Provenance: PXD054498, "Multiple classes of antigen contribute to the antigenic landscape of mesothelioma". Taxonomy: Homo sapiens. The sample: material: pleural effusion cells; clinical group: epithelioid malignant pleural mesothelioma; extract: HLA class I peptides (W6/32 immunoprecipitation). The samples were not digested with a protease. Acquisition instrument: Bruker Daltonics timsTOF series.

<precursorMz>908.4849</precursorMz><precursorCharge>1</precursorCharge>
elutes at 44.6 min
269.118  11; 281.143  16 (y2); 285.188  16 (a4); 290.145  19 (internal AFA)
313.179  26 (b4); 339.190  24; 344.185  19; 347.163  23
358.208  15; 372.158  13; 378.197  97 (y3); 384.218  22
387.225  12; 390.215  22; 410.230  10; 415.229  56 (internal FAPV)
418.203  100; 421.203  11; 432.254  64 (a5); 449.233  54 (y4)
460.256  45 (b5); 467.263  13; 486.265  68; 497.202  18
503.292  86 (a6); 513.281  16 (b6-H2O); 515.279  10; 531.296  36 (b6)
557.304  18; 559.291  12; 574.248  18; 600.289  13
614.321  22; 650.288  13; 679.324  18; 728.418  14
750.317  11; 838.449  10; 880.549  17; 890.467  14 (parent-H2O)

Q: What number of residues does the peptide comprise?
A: Number of residues: 9.

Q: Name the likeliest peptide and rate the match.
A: AGIAFAPVY
Certainty: high, 99%